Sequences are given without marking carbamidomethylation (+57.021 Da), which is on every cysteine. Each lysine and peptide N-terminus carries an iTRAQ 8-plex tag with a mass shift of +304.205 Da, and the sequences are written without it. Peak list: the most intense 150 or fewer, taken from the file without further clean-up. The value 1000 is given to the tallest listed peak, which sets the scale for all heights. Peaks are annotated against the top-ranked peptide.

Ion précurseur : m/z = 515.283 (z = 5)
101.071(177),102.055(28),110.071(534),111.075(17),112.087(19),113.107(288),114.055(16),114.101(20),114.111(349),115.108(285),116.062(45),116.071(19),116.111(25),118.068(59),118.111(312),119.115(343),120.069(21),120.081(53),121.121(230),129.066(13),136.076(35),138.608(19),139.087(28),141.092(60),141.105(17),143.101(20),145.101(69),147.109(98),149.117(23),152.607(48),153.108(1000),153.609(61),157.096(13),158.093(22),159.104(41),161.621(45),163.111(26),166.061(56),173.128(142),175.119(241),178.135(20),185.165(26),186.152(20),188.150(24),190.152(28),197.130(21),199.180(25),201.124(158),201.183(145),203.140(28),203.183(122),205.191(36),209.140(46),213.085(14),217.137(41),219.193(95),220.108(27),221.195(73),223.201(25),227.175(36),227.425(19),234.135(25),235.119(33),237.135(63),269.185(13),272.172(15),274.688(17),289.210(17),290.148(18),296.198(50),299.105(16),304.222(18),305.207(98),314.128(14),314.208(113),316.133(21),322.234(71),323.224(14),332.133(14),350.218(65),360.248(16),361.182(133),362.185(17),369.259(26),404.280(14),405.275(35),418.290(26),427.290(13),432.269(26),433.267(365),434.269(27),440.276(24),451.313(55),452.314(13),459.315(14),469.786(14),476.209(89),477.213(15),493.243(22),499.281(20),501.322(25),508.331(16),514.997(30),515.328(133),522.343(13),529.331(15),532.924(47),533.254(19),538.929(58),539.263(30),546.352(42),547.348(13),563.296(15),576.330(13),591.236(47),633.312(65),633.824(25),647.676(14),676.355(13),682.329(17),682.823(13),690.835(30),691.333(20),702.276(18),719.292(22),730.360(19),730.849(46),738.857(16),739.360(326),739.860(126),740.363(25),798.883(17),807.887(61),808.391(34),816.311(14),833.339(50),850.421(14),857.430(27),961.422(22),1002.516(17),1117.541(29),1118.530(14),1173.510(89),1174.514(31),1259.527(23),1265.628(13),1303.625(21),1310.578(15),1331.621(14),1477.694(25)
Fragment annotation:
101.07: immonium Q
110.07: immonium H
111.08: immonium H+i
112.09: immonium R-NH3
113.11: reporter
114.11: reporter
115.11: reporter
116.11: reporter
118.11: reporter
119.12: reporter
121.12: reporter
158.09: y1-NH3
175.12: y1
290.15: y2
296.20: LSI-H2O internal
314.21: LSI internal
350.22: LVH internal
361.18: y3
362.19: y3+i
405.28: a1
427.29: LSIL internal
433.27: b1
434.27: b1+i
476.21: y4
477.21: y4+i
493.24: y10³⁺
529.33: b2-NH3
538.93: y11³⁺
539.26: y11³⁺+i
546.35: b2
591.24: y5
633.31: y8²⁺
676.36: y15³⁺
682.33: y9-NH3²⁺
690.84: y9²⁺
691.33: y9²⁺+i
702.28: y6-NH3
719.29: y6
730.36: y10-H2O²⁺
730.85: y10-NH3²⁺
739.36: y10²⁺
739.86: y10²⁺+i
740.36: y10²⁺+2i
798.88: y11-H2O²⁺
807.89: y11²⁺
808.39: y11²⁺+i
816.31: y7-NH3
833.34: y7
857.43: y12²⁺
1002.52: PDKNQD internal
1265.63: y8
Suggested sequence: QLSILVHPDKNQDDADR
Conf.: firm, 99%
PTMs: only the fixed ones
Calculated monoisotopic mass: 2571.3866 Da
Explained intensity: 52%
Cleavages seen: 14 of 16
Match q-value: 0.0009
Measured neutral mass: 2571.379 Da
Residues whose order the peaks leave open: S3-L5

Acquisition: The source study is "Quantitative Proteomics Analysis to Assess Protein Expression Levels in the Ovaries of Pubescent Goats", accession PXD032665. Derived from Capra hircus. Sample details: strain: Anhui white goat; material: ovary; itraq mix: prepubertal and pubertal ovaries. Proteolysis: trypsin. What were the spectra measured on? Q Exactive HF.